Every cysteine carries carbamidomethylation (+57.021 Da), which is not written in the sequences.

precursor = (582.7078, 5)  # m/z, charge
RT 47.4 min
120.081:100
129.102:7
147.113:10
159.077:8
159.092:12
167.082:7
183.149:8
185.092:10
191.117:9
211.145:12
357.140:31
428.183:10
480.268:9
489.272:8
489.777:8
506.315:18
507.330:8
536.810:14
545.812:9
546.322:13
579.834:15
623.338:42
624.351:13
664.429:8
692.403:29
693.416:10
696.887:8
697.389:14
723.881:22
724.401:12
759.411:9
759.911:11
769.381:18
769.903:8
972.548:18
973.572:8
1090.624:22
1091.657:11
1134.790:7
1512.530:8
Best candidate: VRLHWPTSLPSGDAFSSVGTHRFVQK
Chance of being right: 0.90
Close rivals: none
Mods: none | Formula: C132H201N39O36 | Error: -2.4 ppm | Intensity explained: 78% | Bond coverage: 10 of 25 | Protein match: Ceramide transfer protein (CERT1, Q9Y5P4)
Annotated peaks:
120.081  b2-NH3++
129.102  y1-H2O
147.113  y1
159.077  internal GT
159.092  Imm-W
167.082  internal PS-H2O
183.149  internal LP-CO
185.092  internal PS
211.145  internal LP
357.140  internal PSGD
428.183  internal PSGDA
480.268  b8-H2O++
489.272  b8++
489.777  b8++ M+1
506.315  b4
536.810  b9-H2O++
545.812  b9++
579.834  y10++
623.338  y11++
692.403  b5
696.887  y12++
697.389  y12++ M+1
723.881  b13++
759.411  b14++
759.911  b14++ M+1
972.548  y8
1090.624  b9

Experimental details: The sample analysed here came from Homo sapiens. The enzyme used for digestion was trypsin. Fragmentation method: HCD.